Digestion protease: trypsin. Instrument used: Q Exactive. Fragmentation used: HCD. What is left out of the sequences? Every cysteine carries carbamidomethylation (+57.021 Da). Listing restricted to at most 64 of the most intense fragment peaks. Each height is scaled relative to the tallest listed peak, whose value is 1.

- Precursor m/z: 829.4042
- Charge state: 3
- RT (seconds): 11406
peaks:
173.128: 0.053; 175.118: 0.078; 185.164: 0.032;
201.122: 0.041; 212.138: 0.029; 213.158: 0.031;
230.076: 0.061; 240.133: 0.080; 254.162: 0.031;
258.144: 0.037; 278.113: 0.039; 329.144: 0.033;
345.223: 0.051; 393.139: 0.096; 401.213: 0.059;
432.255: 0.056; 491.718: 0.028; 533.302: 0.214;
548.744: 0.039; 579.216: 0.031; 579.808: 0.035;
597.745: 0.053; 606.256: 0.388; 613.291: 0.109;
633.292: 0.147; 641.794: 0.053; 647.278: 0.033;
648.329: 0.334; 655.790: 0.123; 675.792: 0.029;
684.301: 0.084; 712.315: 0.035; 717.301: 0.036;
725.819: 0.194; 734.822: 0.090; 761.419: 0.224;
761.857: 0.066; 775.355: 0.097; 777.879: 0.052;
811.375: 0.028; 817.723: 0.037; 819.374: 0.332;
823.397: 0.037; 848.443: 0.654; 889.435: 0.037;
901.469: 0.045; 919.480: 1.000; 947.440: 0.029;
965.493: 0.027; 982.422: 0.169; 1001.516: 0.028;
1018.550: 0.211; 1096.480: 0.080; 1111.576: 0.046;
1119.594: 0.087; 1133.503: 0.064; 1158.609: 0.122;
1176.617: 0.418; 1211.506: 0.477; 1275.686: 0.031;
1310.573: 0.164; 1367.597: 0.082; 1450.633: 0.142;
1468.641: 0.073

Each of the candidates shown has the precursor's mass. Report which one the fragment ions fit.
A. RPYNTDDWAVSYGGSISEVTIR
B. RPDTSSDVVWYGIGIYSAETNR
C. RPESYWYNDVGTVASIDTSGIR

C, namely RPESYWYNDVGTVASIDTSGIR. Compare the matched b and y ions: 5 for A, 2 for B and 26 for C.

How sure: confident
Assigned peaks: 173.128 is internal TV-CO, 175.118 is y1, 201.122 is internal TV, 230.076 is internal ND, 240.133 is internal VGT-H2O, 254.162 is b2, 258.144 is internal VGT, 278.113 is internal YN, 329.144 is internal NDV, 345.223 is y3, 393.139 is internal YND, 432.255 is y4, 491.718 is b7^2, 533.302 is y5, 548.744 is b8^2, 579.216 is internal WYND, 579.808 is y12-H2O^2, 597.745 is b9-NH3^2, 606.256 is b9^2, 633.292 is b5, 647.278 is b10-NH3^2, 648.329 is y6, 655.790 is b10^2, 675.792 is b11-NH3^2, 684.301 is b11^2, 725.819 is b12-H2O^2, 734.822 is b12^2, 761.419 is y7, 775.355 is b13-H2O^2, 819.374 is b6, 823.397 is p-H2O^3, 848.443 is y8, 901.469 is y9-H2O, 919.480 is y9, 1001.516 is y10-NH3, 1018.550 is y10, 1096.480 is b8, 1119.594 is y11, 1158.609 is y12-H2O, 1176.617 is y12, 1211.506 is b9, 1275.686 is y13, 1310.573 is b10, 1367.597 is b11, 1450.633 is b12-H2O, 1468.641 is b12